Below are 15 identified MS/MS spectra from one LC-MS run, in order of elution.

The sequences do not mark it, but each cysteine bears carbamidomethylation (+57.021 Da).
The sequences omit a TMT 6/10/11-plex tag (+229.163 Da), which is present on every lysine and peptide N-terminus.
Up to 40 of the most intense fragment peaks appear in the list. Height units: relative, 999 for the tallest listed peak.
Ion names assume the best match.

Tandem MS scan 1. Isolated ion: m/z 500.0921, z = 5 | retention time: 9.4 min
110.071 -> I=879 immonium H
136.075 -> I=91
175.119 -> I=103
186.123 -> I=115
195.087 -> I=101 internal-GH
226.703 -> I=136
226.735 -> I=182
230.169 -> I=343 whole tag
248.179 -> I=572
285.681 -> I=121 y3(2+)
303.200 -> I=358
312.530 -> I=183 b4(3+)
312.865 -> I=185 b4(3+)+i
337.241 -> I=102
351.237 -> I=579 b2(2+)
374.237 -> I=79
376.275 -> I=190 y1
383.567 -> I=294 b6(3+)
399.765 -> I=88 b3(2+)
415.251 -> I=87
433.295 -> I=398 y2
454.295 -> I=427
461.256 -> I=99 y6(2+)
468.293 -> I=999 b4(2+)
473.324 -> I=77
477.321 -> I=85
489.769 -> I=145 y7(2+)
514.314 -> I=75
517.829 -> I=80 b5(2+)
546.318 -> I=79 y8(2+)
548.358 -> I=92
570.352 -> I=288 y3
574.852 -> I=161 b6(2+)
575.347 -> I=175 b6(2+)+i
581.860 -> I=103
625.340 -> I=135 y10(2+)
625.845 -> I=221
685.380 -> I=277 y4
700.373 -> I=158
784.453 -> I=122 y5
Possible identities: {"NKPHVNVGTIGHVDHGK": "high, 99%"}
Molecular formula: C102[13C]12H185N30[15N]3O29
Backbone bonds with an ion: 14 of 16

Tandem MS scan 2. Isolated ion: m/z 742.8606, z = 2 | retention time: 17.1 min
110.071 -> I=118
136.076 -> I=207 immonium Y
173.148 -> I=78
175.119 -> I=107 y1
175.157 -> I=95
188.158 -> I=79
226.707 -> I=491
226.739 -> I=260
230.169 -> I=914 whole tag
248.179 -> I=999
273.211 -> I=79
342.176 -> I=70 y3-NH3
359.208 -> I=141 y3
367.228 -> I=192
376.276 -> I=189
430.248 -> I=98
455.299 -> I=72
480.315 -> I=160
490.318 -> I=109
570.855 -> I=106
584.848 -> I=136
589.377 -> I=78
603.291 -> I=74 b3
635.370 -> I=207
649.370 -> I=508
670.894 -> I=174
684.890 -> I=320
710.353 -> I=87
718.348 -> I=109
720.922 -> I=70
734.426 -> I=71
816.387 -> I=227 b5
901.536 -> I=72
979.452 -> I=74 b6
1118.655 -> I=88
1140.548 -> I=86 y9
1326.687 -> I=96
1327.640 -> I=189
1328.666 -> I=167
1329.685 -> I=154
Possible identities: {"DEEVNYFPSR": "fairly high, 90%"}
Molecular formula: C63[13C]4H98N15[15N]O22
Backbone bonds with an ion: 6 of 9

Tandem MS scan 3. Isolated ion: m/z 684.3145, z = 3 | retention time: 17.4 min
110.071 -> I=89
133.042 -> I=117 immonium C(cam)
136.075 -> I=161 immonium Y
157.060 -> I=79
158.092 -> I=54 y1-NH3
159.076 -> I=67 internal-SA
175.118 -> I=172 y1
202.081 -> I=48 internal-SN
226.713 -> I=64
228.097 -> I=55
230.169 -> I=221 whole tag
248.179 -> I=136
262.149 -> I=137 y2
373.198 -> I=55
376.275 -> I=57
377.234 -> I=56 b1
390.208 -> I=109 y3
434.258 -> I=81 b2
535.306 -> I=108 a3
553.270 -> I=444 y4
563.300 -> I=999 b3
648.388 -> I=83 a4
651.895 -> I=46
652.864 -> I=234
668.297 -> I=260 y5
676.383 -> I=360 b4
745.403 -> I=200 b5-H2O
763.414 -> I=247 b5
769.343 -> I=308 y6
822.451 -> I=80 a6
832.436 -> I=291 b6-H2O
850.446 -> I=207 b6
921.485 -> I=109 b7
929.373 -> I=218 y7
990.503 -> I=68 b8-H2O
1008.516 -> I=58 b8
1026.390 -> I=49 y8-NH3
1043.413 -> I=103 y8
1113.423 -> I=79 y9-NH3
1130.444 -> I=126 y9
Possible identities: {"FGEISSASNCTDYQSR": "high, 99%"}
Molecular formula: C82[13C]4H132N23[15N]O32S
Backbone bonds with an ion: 15 of 15

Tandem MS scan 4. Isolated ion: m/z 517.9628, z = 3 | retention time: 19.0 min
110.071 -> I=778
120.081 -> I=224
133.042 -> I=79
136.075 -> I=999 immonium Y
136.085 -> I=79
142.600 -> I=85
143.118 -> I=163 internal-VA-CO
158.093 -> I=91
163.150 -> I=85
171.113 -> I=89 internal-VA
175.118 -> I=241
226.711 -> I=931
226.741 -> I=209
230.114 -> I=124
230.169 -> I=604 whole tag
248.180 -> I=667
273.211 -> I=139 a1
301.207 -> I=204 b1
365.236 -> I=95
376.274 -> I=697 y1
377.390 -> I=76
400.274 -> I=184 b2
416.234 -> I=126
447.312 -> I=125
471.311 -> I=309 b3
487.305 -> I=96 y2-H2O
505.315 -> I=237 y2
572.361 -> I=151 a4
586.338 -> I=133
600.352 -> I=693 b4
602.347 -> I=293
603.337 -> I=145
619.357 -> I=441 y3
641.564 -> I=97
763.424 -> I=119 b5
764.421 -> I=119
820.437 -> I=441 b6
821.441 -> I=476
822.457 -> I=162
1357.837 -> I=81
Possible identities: {"AVAEYGLNEK": "high, 99%"}
Molecular formula: C64[13C]8H116N14[15N]2O21
Backbone bonds with an ion: 9 of 9

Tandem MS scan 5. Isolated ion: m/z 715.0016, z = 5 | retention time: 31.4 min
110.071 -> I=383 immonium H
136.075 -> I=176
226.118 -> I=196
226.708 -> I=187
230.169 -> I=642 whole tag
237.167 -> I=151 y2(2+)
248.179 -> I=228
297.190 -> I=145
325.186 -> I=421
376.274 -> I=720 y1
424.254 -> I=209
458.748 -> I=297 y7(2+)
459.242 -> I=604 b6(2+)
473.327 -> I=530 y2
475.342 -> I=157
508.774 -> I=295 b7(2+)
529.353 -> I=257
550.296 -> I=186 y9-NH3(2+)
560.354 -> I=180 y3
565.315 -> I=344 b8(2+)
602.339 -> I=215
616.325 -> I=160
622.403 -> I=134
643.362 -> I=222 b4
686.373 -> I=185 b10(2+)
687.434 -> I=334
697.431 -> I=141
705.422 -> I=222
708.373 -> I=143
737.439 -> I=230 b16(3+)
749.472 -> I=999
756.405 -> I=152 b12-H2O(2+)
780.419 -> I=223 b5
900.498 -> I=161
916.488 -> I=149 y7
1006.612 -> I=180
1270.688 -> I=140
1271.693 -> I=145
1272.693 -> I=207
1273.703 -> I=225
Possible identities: {"ALNDHHVLLEGTLLKPNMVTPGSDSPK": "fairly high, 90%"}
Molecular formula: C150[13C]12H267N38[15N]3O46S
Backbone bonds with an ion: 11 of 26

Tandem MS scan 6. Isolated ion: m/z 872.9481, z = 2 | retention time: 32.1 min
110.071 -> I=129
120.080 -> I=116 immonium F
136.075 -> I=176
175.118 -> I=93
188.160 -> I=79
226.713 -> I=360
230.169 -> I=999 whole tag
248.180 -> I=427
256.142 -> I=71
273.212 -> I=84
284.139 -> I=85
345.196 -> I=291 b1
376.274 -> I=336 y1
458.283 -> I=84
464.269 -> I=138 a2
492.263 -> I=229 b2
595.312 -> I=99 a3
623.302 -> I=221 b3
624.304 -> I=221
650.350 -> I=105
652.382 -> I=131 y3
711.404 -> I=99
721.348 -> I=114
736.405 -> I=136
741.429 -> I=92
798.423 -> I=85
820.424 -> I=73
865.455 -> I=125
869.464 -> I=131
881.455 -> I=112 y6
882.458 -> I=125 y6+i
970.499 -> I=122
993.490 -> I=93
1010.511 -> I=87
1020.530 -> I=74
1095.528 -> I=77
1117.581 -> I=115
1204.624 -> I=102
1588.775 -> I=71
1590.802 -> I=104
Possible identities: {"DFMIQGGDFEK": "high, 99%"}
Molecular formula: C73[13C]8H123N15[15N]2O23S
Backbone bonds with an ion: 6 of 10
Source protein: Photosynthetic NDH subunit of lumenal location 5, chloroplastic (PNSL5, Q9ASS6)

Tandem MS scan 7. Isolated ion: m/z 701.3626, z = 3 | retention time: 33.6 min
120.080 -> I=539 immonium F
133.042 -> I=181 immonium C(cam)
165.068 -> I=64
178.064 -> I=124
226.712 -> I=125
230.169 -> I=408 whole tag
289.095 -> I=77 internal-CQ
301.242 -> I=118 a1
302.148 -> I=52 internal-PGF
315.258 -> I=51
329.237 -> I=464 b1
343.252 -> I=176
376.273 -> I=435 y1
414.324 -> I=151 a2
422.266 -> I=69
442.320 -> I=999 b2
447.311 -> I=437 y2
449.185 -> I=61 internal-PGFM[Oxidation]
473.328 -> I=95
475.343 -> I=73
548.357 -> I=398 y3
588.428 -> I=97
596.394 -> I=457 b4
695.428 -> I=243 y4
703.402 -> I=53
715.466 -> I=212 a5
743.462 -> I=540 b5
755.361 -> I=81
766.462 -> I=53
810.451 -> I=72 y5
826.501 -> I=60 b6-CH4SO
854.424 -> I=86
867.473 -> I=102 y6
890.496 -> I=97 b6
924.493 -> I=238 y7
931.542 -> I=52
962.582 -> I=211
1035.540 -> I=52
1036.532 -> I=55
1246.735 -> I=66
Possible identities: {"VIPGFM[Oxidation]CQGGDFTAK": "high, 99%"}
Molecular formula: C88[13C]8H150N20[15N]2O26S2
Backbone bonds with an ion: 12 of 14
Source protein: Peptidyl-prolyl cis-trans isomerase CYP18-4 (CYP18-4, Q42406)

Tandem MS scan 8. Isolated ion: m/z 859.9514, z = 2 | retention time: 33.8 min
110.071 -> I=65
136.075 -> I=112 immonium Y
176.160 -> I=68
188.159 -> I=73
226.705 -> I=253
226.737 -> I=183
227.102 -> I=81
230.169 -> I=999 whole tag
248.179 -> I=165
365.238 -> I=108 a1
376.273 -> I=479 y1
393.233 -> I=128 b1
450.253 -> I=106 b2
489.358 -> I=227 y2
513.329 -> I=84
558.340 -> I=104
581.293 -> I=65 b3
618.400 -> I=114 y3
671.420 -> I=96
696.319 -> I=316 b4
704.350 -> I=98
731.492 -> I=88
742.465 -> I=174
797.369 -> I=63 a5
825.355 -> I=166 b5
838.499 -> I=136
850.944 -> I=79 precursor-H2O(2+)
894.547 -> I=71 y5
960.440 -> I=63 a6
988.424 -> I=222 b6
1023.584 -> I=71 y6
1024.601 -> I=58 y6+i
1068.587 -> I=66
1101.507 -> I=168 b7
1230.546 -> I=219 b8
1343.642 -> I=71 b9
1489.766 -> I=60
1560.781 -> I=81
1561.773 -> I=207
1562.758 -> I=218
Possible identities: {"YGMDEYLEIK": "high, 99%"}
Molecular formula: C73[13C]8H125N13[15N]2O23S
Backbone bonds with an ion: 9 of 9

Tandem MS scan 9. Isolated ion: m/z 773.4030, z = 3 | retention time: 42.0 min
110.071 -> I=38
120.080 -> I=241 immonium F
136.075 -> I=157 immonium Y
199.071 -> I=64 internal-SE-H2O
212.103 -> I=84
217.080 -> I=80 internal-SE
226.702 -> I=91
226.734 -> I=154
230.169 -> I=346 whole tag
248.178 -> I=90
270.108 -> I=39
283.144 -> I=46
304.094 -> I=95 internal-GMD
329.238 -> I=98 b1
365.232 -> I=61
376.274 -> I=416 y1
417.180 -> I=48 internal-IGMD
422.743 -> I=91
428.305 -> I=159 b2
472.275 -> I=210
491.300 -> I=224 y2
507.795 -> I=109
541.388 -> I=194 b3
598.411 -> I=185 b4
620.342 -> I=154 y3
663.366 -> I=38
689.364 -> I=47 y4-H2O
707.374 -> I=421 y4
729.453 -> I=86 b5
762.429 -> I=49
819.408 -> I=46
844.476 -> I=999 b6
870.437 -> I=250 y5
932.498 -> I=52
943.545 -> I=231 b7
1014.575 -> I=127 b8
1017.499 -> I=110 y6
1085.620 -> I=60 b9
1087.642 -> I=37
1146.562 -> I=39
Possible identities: {"VVIGMDVAASEFYSEDK": "high, 99%"}
Molecular formula: C98[13C]8H166N20[15N]2O33S
Backbone bonds with an ion: 15 of 16

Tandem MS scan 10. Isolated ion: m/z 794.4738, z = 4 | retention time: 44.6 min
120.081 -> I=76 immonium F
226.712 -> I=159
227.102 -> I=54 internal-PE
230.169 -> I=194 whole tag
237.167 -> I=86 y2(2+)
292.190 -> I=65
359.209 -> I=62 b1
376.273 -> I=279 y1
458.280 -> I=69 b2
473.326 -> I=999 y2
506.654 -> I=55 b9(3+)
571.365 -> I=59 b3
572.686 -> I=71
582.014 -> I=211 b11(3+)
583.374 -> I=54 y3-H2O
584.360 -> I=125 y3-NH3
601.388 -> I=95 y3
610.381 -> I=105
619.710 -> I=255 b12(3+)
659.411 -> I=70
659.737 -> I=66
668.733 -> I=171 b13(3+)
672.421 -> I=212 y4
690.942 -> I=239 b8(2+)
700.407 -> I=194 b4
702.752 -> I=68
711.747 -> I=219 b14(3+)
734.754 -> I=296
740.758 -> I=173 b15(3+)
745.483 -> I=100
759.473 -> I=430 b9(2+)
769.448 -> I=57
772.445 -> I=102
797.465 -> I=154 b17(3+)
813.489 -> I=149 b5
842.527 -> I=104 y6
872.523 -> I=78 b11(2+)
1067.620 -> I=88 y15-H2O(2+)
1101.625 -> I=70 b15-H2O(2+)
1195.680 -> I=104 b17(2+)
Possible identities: {"EVIELPIKHPELFESLGIAQPK": "high, 99%"}
Molecular formula: C140[13C]12H247N30[15N]3O39
Backbone bonds with an ion: 18 of 21

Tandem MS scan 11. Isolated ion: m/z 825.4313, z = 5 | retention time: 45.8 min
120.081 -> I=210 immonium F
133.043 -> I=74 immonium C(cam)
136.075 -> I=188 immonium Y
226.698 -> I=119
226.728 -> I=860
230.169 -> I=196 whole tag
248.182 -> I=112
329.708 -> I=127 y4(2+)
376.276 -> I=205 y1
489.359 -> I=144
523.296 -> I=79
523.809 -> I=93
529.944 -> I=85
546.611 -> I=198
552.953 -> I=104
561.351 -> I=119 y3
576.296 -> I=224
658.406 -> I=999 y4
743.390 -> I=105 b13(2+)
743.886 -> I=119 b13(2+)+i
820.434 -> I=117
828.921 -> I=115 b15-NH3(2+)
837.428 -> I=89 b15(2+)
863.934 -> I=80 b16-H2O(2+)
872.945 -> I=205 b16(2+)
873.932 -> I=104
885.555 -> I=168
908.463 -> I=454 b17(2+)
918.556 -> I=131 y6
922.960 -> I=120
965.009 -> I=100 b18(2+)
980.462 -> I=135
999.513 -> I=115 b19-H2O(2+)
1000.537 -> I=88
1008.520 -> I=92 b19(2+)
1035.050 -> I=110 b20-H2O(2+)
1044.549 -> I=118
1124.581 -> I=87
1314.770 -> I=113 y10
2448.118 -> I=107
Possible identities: {"RPVVGVGCASTGDTSAALSAYCASAGIPSIVFLPANK": "fairly high, 90%"}
Molecular formula: C175[13C]8H298N46[15N]2O55S2
Backbone bonds with an ion: 11 of 36

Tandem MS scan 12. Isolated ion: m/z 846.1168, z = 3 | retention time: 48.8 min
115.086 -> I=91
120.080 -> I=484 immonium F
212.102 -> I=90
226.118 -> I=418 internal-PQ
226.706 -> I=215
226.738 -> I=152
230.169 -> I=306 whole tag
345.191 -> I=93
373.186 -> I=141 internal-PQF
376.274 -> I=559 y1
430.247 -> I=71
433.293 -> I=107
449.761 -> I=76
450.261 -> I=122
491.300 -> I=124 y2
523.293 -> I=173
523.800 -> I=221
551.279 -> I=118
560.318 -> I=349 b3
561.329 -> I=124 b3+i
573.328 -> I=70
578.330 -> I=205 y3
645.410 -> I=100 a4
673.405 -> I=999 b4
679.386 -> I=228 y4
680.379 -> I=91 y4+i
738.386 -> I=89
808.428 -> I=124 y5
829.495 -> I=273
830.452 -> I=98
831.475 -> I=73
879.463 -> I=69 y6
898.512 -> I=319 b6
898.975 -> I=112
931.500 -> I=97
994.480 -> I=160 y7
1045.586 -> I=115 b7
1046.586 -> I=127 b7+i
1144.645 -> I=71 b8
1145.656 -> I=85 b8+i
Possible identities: {"TTQIPQFVIDAVDAETSDK": "high, 99%"}
Molecular formula: C106[13C]8H184N24[15N]2O38
Backbone bonds with an ion: 12 of 18

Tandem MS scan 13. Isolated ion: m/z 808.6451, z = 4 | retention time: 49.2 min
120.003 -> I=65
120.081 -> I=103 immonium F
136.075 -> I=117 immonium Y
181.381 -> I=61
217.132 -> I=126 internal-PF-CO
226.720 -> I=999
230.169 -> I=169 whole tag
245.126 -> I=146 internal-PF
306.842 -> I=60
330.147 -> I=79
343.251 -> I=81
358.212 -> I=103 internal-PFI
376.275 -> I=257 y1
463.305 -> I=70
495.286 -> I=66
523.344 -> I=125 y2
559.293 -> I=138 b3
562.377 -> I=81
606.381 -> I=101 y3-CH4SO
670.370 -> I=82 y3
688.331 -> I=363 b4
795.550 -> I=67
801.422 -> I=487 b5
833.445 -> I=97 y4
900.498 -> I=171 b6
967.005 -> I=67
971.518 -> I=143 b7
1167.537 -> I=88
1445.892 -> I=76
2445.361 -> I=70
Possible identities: {"DDVELVAVNDPFITTEYM[Oxidation]TYM[Oxidation]FK": "fairly high, 90%"}
Molecular formula: C141[13C]8H225N27[15N]2O46S2
Backbone bonds with an ion: 9 of 22

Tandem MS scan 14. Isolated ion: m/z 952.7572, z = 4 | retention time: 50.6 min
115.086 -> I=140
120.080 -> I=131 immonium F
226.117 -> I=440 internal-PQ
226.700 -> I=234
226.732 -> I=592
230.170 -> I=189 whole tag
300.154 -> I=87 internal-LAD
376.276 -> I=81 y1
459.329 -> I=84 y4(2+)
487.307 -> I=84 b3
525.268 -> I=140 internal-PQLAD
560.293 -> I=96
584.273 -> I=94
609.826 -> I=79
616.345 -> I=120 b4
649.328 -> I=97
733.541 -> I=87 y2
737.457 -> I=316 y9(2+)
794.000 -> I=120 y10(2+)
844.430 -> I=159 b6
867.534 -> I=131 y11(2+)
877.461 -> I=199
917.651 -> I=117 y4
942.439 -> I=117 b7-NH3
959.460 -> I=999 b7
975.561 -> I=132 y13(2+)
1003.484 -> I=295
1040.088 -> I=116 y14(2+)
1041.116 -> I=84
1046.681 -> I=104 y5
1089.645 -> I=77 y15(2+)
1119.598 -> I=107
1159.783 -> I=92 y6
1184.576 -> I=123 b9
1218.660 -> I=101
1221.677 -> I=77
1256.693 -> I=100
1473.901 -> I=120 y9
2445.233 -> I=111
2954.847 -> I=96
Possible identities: {"VASENNDPQLADFVESEFLGEQIEAIKK": "high, 99%"}
Molecular formula: C161[13C]12H274N37[15N]3O55
Backbone bonds with an ion: 16 of 27

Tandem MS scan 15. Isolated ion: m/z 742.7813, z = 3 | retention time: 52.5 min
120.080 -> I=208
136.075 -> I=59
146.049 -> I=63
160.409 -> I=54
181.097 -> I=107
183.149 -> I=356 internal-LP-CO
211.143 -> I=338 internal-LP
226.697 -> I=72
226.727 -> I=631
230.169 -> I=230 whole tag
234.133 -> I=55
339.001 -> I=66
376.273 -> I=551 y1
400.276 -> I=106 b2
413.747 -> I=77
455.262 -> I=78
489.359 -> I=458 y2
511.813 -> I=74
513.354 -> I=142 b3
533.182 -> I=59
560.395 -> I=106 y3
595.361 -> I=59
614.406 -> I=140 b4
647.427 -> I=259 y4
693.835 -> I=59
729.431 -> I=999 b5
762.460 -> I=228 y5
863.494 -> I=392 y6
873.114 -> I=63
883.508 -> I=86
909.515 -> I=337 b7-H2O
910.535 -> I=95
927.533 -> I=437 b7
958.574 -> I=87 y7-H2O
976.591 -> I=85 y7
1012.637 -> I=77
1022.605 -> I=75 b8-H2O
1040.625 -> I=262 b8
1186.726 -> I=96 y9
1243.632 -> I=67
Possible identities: {"GLLTDPTLPLLTDSALK": "high, 99%"}
Molecular formula: C96[13C]8H178N20[15N]2O30
Backbone bonds with an ion: 13 of 16

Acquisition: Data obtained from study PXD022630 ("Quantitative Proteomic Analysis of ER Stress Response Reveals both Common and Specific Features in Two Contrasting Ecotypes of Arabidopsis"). The sample material stems from Arabidopsis thaliana. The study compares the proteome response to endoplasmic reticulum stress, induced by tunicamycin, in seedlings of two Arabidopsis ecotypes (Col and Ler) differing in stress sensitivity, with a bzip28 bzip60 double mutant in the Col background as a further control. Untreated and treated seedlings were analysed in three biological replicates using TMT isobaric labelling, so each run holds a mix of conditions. Whole 9-day-old seedlings treated 12 h with 5 µg/mL tunicamycin or untreated; urea lysis, TCA precipitation, trypsin digestion, TMT labelling, high-pH reverse-phase fractionation, nanoLC-MS/MS on Q Exactive Plus. Sample conditions: material: whole seedlings. enzyme=trypsin. Fragmentation: HCD.